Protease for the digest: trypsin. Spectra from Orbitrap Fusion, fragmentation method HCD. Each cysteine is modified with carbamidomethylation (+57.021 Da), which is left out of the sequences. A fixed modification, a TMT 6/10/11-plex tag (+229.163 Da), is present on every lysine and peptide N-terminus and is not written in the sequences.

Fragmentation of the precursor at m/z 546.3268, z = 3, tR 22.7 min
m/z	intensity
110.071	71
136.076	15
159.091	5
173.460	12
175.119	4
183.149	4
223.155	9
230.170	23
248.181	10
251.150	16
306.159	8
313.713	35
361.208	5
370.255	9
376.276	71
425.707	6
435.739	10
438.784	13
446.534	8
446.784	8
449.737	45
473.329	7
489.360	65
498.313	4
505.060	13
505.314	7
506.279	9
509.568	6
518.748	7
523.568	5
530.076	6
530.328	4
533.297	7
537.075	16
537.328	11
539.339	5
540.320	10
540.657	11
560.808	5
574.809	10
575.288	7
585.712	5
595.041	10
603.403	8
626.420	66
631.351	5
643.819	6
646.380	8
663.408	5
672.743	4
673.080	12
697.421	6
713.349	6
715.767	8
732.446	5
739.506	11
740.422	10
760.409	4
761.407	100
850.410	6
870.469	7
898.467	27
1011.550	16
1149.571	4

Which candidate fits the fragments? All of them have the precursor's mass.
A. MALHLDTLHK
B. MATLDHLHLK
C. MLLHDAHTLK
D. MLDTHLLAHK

Option B: MATLDHLHLK.

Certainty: 99%
Fragment assignments: 110.071 H immonium, 223.155 HL-CO internal, 230.170 intact tag, 251.150 HL internal, 313.713 y3++, 361.208 b1+, 370.255 y4++, 376.276 y1+, 438.784 y5++, 449.737 b6++, 489.360 y2+, 506.279 b7++, 533.297 b3+, 540.320 precursor-H2O+++, 540.657 precursor-H2O+++ isotope, 574.809 b8++, 626.420 y3+, 631.351 b9++, 646.380 b4+, 739.506 y4+, 761.407 b5+, 870.469 a6+, 898.467 b6+, 1011.550 b7+